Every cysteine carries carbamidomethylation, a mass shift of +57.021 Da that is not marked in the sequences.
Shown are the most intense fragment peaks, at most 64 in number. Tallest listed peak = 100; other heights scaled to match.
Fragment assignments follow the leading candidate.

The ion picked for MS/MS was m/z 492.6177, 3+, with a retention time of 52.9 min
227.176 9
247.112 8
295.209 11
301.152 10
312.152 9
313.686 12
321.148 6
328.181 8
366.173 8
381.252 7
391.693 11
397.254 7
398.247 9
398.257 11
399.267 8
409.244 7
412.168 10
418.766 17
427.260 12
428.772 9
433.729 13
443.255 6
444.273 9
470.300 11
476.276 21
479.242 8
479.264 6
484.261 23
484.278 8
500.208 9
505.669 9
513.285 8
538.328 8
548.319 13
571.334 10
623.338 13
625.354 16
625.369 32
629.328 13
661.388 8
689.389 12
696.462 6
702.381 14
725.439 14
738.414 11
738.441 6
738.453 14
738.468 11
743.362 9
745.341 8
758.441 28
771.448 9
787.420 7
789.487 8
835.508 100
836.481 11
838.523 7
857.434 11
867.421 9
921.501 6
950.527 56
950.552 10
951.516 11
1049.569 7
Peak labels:
835.51 → y7
950.53 → y8
625.37 → y5
738.45 → y6
623.34 → b6-H2O
427.26 → b4
738.41 → b7
397.25 → y3
409.24 → b4-H2O
479.26 → int(LLDH)
Best candidate: EAIIVDPLLDHLK
Est. probability: 0.99
Modified residues: none
Chemical formula: C68H114N16O20
Precursor mass error: -5.6 ppm
Explained intensity: 32%
Cleavages seen: 6 of 12
Protein's organism: Candidatus Lokiarchaeum
Neutral mass: 1474.831 Da
Stretches of unproven order: E1-I4, L9-D10, H11-K13

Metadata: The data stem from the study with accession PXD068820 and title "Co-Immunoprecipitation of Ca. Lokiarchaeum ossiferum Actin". Source species: Candidatus Lokiarchaeum ossiferum. Sample conditions: material: formaldehyde-crosslinked cell lysate; treatment: anti-Lokiactin antibody pull-down; extract: immunoprecipitation, on-bead digest. Peptides were produced with trypsin as the protease. Run on timsTOF HT.